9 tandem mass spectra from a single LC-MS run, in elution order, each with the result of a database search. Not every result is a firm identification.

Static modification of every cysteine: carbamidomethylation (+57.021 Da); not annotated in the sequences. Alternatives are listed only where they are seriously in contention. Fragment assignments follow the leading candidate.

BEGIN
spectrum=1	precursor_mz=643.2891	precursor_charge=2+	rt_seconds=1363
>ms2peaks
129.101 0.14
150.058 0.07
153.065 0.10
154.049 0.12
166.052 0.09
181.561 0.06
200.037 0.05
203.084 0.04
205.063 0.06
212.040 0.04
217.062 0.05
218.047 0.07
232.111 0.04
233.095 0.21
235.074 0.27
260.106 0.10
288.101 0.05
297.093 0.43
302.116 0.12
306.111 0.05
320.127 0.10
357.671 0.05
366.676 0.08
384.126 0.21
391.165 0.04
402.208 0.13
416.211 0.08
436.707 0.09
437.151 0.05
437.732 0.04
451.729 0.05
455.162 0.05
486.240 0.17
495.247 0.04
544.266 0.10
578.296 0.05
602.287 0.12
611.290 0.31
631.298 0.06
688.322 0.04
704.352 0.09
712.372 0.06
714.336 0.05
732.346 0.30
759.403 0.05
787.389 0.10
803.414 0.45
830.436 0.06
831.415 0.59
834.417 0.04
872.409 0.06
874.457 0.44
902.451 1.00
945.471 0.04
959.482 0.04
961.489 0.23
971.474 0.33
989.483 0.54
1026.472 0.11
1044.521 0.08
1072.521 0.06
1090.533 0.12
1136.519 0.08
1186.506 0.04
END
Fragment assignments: y1 +M = 150.058, y2 +M[Oxidation] = 297.093, y3 +S = 384.126, y4 +A = 455.162, y9 = 1026.472, y10 +C = 1186.506, b2 +VC = 260.106, b4 +QR = 544.266, b5 +S = 631.298, b6 +T = 732.346, b6²⁺ = 366.676, b7 +V = 831.415, b7²⁺ = 416.211, b8 +A = 902.451, b8²⁺ = 451.729, b9 +S = 989.483, b9²⁺ = 495.247, b10 +M[Oxidation] = 1136.519, y2-CH4SO = 233.095, y3-CH4SO = 320.127, y4-CH4SO = 391.165, y4-H2O = 437.151, y8-CH4SO = 834.417, b6-H2O = 714.336, b6-H2O²⁺ = 357.671, b9-H2O = 971.474, b9-H2O²⁺ = 486.240, b10-CH4SO = 1072.521, a2 = 232.111, a6 = 704.352, a7 = 803.414, a8 = 874.457, a9 = 961.489, parent-CH4SO²⁺ = 611.290, internal SM[Oxidation]-H2O = 217.062, internal SM[Oxidation] = 235.074, internal ASM[Oxidation]-H2O = 288.101, internal ASM[Oxidation] = 306.111
Rank 1: VCQRSTVASM[Oxidation]M [0.95]
Theoretical neutral mass: 1284.5625 Da | Bonds covered: 9 of 10 | Precursor neutral mass: 1284.564 Da

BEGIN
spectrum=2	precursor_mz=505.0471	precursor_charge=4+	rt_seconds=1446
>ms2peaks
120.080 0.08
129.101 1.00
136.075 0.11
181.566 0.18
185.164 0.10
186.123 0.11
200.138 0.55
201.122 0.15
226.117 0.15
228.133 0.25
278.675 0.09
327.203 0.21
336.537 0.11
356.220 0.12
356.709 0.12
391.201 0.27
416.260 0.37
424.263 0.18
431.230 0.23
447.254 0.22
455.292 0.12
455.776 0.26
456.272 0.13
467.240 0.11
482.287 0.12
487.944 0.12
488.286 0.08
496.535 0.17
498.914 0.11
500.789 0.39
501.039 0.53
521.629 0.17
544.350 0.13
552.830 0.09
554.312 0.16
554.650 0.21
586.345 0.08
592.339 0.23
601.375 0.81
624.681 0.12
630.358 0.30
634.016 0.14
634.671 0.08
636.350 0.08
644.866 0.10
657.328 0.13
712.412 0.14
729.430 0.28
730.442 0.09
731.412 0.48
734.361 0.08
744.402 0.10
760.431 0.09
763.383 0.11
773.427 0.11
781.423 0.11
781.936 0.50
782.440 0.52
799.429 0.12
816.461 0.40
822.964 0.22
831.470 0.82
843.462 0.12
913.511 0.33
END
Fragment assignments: y4 = 416.260, y5 +K = 544.350, y6 +G = 601.375, y7 +Q = 729.430, y8 +S = 816.461, y9 +P = 913.511, y11²⁺ +PP = 554.312, y14²⁺ +PRT = 731.412, y14³⁺ = 487.944, y15²⁺ +T = 781.936, y15³⁺ = 521.629, y16²⁺ +V = 831.470, y16³⁺ = 554.650, y17³⁺ +I = 592.339, y18³⁺ +N = 630.358, b3 +KNI = 356.220, b4 +V = 455.292, b5²⁺ +T = 278.675, b6²⁺ +P = 327.203, b8²⁺ +RT = 455.776, b9³⁺ +P = 336.537, b10²⁺ +P = 552.830, b12²⁺ +PS = 644.866, y7-NH3 = 712.412, y7-NH3²⁺ = 356.709, y8-NH3 = 799.429, y15-NH3²⁺ = 773.427, y16-NH3²⁺ = 822.964, b2-NH3 = 226.117, b8-NH3²⁺ = 447.254, b12-NH3²⁺ = 636.350, parent-NH3⁴⁺ = 500.789, internal GK = 186.123, internal NI-CO = 200.138, internal VT = 201.122, internal NI = 228.133, parent-NH3⁴⁺ isotope = 501.039, y15²⁺ isotope = 782.440
Rank 1: KNIVTPRTPPPSQGKGR[Methyl]GL [0.80]
Precursor neutral mass: 2016.159 Da

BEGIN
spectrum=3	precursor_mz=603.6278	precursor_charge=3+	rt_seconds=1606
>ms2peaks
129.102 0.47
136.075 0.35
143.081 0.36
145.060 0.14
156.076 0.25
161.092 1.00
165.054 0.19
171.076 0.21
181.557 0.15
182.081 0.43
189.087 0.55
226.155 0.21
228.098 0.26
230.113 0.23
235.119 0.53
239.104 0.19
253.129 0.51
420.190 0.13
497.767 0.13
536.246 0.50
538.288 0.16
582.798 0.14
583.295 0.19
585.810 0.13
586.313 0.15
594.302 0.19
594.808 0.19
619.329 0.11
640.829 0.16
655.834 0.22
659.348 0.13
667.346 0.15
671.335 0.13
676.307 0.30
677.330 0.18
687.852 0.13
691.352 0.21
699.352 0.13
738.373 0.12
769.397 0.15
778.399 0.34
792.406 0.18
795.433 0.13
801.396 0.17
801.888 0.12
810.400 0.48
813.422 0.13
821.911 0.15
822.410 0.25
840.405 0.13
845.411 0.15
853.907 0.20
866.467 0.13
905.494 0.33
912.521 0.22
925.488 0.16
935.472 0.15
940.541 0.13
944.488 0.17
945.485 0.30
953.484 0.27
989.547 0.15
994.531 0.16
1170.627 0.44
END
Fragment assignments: y1 +Y = 182.081, y2 +G = 239.104, y6 = 676.307, y9 +GIV = 945.485, y11 +PK = 1170.627, y11²⁺ = 585.810, y12²⁺ +M[Oxidation] = 659.348, y13²⁺ +G = 687.852, y14²⁺ +T = 738.373, y16²⁺ +GS = 810.400, y17²⁺ +S = 853.907, b2 +TS = 189.087, y4-H2O = 420.190, y16-CH4SO²⁺ = 778.399, y16-H2O²⁺ = 801.396, y16-NH3²⁺ = 801.888, y17-CH4SO²⁺ = 821.911, y17-NH3²⁺ = 845.411, b2-H2O = 171.076, b3-H2O = 228.098, b14-NH3²⁺ = 677.330, a2 = 161.092, Y immonium = 136.075, y11²⁺ isotope = 586.313, y17-CH4SO²⁺ isotope = 822.410
Rank 1: TSGSTGM[Oxidation]PKGIVHTQAGY isolated at M+1 [0.99]
Theoretical neutral mass: 1806.8570 Da | Bonds covered: 10 of 17 | Taxon: Homo sapiens | Precursor neutral mass: 1807.862 Da (M+1 peak)

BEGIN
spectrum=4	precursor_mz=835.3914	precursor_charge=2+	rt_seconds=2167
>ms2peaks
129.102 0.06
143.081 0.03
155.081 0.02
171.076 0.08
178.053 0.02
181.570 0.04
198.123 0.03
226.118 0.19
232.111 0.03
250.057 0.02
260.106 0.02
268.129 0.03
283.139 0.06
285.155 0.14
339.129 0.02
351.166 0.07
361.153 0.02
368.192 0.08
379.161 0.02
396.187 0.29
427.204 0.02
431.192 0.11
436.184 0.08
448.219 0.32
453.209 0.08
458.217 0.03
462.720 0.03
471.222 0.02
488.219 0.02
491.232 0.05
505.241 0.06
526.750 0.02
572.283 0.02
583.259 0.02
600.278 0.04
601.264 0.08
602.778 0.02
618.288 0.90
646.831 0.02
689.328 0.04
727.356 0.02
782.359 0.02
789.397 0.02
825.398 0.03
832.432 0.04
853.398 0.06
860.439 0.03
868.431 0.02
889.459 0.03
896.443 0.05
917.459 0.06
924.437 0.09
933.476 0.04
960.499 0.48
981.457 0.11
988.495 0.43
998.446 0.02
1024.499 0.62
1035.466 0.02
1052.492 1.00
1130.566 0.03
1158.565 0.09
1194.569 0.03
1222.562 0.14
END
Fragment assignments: y3 +QGF = 351.166, y4 +P = 448.219, y5 +G = 505.241, y6 +P[Oxidation] = 618.288, y7 +A = 689.328, b4 = 458.217, b8 = 782.359, b9 +A = 853.398, b9²⁺ = 427.204, b10 +A = 924.437, b10²⁺ = 462.720, b11 +G = 981.457, b11²⁺ = 491.232, b12 +A = 1052.492, b12²⁺ = 526.750, b14 +P[Oxidation]G = 1222.562, y4-NH3 = 431.192, y5-NH3 = 488.219, y6-NH3 = 601.264, b9-CH4SO = 789.397, b10-CH4SO = 860.439, b11-CH4SO = 917.459, b12-CH4SO = 988.495, b12-NH3 = 1035.466, b14-CH4SO = 1158.565, b14-H2O²⁺ = 602.778, a9 = 825.398, a10 = 896.443, a12 = 1024.499, a14 = 1194.569, internal AA = 143.081, internal GP = 155.081, internal P[Oxidation]G = 171.076, internal PQ-CO = 198.123, internal PQ = 226.118, internal GPP[Oxidation] = 268.129, internal GPQ = 283.139, internal P[Oxidation]GPQ = 396.187, internal P[Oxidation]GPQG = 453.209
Rank 1: M[Oxidation]GPRGPP[Oxidation]GAAGAP[Oxidation]GPQGF [0.55] / MGP[Oxidation]RGPP[Oxidation]GAAGAP[Oxidation]GPQGF [0.10]
Precursor neutral mass: 1668.768 Da

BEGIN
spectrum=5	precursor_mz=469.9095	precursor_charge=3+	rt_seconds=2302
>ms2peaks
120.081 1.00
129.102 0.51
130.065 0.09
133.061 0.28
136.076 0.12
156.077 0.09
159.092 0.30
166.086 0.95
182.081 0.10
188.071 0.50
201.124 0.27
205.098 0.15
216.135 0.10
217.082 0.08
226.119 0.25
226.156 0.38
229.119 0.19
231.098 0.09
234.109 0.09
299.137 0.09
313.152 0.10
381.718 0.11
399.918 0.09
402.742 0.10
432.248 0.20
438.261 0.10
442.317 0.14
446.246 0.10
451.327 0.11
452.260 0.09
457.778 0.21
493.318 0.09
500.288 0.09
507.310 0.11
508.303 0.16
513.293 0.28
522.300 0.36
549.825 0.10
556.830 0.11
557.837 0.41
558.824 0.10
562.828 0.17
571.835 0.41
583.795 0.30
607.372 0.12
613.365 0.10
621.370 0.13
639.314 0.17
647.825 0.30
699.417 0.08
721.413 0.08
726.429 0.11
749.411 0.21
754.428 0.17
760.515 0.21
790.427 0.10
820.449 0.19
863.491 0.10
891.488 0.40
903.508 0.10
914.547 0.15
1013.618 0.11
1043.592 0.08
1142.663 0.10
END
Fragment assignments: y1 +W = 205.098, y9²⁺ = 583.795, b7 = 754.428, b8 +H = 891.488, b8²⁺ = 446.246, a7 = 726.429, a8 = 863.491, W immonium = 159.092
Rank 1: AAVERNLHPQSW [0.80]
Precursor neutral mass: 1406.707 Da

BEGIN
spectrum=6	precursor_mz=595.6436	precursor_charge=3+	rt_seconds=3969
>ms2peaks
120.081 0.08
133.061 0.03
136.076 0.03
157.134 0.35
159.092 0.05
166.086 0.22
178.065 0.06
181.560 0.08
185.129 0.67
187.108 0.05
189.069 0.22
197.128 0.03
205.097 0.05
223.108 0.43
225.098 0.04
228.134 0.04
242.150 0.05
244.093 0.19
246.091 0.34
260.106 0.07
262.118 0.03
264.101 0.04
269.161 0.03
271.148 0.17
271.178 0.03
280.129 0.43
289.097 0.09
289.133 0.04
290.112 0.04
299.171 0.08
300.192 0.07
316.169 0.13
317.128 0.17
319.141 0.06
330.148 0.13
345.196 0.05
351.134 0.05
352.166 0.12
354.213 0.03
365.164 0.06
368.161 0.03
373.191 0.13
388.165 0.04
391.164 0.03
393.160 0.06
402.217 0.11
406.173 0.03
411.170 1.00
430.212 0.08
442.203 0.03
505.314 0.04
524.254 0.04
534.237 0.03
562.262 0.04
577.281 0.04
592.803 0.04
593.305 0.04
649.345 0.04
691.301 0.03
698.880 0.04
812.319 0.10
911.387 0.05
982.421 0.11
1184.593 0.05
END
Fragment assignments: y2 +HL = 269.161, y4²⁺ +VS = 228.134, y11 = 1184.593, y11²⁺ = 592.803, y12²⁺ +I = 649.345, y13²⁺ +V = 698.880, b2 +CQ = 289.097, b3 +V = 388.165, y11²⁺ isotope = 593.305
Rank 1: CQVVISSNLRDGVSHL isolated at M+1 [0.85]
Theoretical neutral mass: 1782.9047 Da | Bonds covered: 6 of 15 | Taxon: Homo sapiens | Precursor neutral mass: 1783.909 Da (M+1 peak)

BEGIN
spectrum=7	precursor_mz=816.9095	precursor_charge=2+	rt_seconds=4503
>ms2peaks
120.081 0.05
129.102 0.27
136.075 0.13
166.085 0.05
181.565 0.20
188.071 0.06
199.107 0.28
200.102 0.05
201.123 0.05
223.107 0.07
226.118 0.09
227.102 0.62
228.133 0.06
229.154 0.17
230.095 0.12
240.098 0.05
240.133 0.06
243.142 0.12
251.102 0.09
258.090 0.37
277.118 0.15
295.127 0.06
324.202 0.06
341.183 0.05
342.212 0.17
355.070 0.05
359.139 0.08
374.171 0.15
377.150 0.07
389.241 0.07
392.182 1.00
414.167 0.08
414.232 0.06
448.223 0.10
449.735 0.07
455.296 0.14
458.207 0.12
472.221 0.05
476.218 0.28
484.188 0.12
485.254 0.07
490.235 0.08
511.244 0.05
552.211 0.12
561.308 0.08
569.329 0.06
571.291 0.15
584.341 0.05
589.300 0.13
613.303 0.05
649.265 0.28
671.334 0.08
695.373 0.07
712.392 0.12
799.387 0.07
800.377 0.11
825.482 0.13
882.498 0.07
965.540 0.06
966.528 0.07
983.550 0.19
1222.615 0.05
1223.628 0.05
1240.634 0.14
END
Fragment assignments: y1 +F = 166.085, y2 +E = 295.127, y3 +P = 392.182, y4 +C = 552.211, y5 +P = 649.265, b2 +NK = 243.142, b3 +V = 342.212, b4 +I = 455.296, b5 +E = 584.341, b6 +Q = 712.392, b7 +L = 825.482, b8 +G = 882.498, b9 +T = 983.550, b11 +PC = 1240.634, y2-H2O = 277.118, y3-H2O = 374.171, b2-NH3 = 226.118, b3-H2O = 324.202, b6-NH3 = 695.373, b9-H2O = 965.540, b9-NH3 = 966.528, b11-H2O = 1222.615, internal TP = 199.107, internal PE = 227.102, internal PC-CO = 230.095, internal PC = 258.090, internal TPC = 359.139, internal PCPE = 484.188, F immonium = 120.081, b11-H2O isotope = 1223.628
Rank 1: NKVIEQLGTPCPEF isolated at M+1 [0.99]
Theoretical neutral mass: 1630.8025 Da | Bonds covered: 12 of 13 | Precursor neutral mass: 1631.804 Da (M+1 peak)

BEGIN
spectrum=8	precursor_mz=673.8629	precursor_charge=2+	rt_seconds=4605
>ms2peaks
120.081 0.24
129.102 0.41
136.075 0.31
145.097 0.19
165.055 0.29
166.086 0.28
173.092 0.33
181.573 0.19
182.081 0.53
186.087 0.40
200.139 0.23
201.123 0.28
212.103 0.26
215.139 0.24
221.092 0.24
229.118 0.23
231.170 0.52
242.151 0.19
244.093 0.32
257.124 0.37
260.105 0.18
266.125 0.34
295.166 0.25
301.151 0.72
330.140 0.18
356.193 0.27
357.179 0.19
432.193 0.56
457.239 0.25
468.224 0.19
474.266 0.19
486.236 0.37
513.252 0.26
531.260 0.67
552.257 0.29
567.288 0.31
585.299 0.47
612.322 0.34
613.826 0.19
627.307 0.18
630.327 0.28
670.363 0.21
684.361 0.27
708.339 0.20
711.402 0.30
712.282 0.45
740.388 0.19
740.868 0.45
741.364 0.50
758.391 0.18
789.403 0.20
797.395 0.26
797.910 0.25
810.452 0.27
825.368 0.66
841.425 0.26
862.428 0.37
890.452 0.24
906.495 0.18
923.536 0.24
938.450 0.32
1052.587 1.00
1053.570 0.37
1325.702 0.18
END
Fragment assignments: y2 +VL = 231.170, b2 +TA = 173.092, b3 +Q = 301.151, b4 +M = 432.193, b5 +V = 531.260, b6 +V = 630.327, b8 +AG = 758.391, b5-H2O = 513.252, b6-H2O = 612.322, b8-NH3 = 741.364, b9-H2O = 841.425, a2 = 145.097, internal AGQ = 257.124, internal AGQV = 356.193
Rank 1: TAQMVVAGTAGQVL isolated at M+1 [0.99]
Theoretical neutral mass: 1344.7071 Da | Bonds covered: 7 of 13 | Taxon: Homo sapiens | Precursor neutral mass: 1345.711 Da (M+1 peak)

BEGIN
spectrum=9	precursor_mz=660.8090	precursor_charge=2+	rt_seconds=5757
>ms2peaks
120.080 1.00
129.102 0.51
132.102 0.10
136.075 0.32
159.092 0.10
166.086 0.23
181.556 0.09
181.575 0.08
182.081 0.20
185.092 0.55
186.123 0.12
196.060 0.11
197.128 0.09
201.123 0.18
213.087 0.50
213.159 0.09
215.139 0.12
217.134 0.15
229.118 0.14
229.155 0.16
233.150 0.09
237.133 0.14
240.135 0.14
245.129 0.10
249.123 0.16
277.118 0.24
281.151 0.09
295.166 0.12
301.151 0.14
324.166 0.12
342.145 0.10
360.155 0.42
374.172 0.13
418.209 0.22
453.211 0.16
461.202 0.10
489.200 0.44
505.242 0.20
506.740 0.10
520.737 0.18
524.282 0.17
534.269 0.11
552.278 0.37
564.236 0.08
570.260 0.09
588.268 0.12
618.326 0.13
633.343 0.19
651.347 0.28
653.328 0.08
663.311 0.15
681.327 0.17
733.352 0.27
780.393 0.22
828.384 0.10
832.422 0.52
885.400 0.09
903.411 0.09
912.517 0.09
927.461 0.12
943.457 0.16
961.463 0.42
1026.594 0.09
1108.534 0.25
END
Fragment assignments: y1 +Y = 182.081, y2 +V = 281.151, y3 +H = 418.209, y4 +S = 505.242, y5 +L = 618.326, y6 +D = 733.352, y7 +V = 832.422, y8 +E = 961.463, y9 +F = 1108.534, b2 +DP = 213.087, b3 +F = 360.155, b4 +E = 489.200, b5 +V = 588.268, b8 +DLS = 903.411, b9²⁺ +H = 520.737, y8-H2O = 943.457, b3-H2O = 342.145, b5-H2O = 570.260, b8-H2O = 885.400, a2 = 185.092, a4 = 461.202, internal LS = 201.123, internal PF-CO = 217.134, internal EV = 229.118, internal HV = 237.133, internal PF = 245.129, internal FE-CO = 249.123, internal FE = 277.118, internal SHV = 324.166, internal PFE = 374.172, internal DLSH = 453.211, F immonium = 120.080, Y immonium = 136.075
Rank 1: DPFEVDLSHVY [0.99]
Theoretical neutral mass: 1319.6034 Da | Bonds covered: 9 of 10 | Taxon: Homo sapiens | Precursor neutral mass: 1319.603 Da

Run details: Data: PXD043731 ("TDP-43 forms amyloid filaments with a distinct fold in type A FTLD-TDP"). In terms of species, the sample is from Homo sapiens. Sarkosyl-insoluble, pronase-treated TDP-43 filaments dissolved in HFIP, reduced, alkylated, chymotrypsin-digested, STAGE-tip fractionated; nanoLC C18 (HSS T3) on Orbitrap Eclipse, DDA HCD MS2. For digestion, chymotrypsin was used. Run on Orbitrap Eclipse, fragmented with HCD.